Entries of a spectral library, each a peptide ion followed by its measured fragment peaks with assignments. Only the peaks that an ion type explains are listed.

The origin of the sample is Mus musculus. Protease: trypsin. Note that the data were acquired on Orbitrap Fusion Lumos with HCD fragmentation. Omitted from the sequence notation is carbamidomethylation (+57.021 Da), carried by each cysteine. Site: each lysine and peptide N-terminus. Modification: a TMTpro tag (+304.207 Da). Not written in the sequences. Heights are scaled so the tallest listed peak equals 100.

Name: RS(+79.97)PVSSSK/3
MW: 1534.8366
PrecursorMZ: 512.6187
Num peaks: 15
231.161 18 b1^2
265.672 97 b2-98^2
305.214 26 tag ion
314.660 73 b2^2
412.721 18 b4^2
447.232 25 b5-18^2
451.320 86 y1
479.960 100 prec-98^3
506.616 11 prec-18^3
530.337 47 b2-98
538.352 28 y2
625.383 36 y3
694.405 8 y4-18
712.415 67 y4
908.536 44 y6
P(correct): 0.99

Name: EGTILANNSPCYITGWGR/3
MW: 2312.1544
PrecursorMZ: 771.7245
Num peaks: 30
136.075 13 imm Y
159.091 11 imm W
175.118 13 y1
186.087 8 AN internal
230.095 10 PC-28 internal
232.140 19 y2
258.090 23 PC internal
305.214 39 tag ion
418.219 8 y3
421.153 13 PCY internal
434.256 16 b1
475.240 18 y4
491.278 14 b2
564.330 12 a3
574.315 18 b3-18
576.288 39 y5
592.325 75 b3
677.415 19 a4
687.398 9 b4-18
689.372 24 y6
705.409 100 b4
818.493 46 b5
852.435 30 y7
889.530 16 b6
1012.465 19 y8
1109.518 71 y9
1196.551 12 y10
1283.686 27 b10-18
1301.698 11 b10
1310.594 9 y11
P(correct): 0.99

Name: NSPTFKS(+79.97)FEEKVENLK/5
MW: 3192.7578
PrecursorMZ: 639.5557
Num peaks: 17
120.081 82 imm F
305.214 34 tag ion
419.257 8 b1
451.320 100 y1
506.289 26 b2
564.403 21 y2
642.383 9 b6^2
676.893 8 b7-98^2
678.446 24 y3
686.378 9 b4-18
687.365 8 b4-17
691.395 8 EEK internal
704.389 15 b4
734.455 10 y7^2
790.464 16 y4-17
807.488 13 y4
906.553 8 y5
P(correct): 0.98

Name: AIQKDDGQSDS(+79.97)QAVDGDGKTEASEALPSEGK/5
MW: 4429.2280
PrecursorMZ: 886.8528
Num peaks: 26
157.097 6 PS-28 internal
167.082 5 PS-18 internal
185.092 9 PS internal
217.082 6 SE internal
305.214 13 tag ion
376.251 9 b1
411.238 53 y5^2
451.320 18 y1
489.336 8 b2
508.341 46 y2
525.352 13 b4^2
582.865 16 b5^2
637.383 23 y3
640.378 32 b6^2
668.888 7 b7^2
724.415 38 y4
732.918 30 b8^2
776.434 9 b9^2
803.456 5 y5-18
821.467 100 y5
833.947 16 b10^2
868.458 10 b11-98^2
932.487 18 b12-98^2
968.004 16 b13-98^2
1016.992 9 b13^2
1075.051 7 b15-98^2
P(correct): 0.98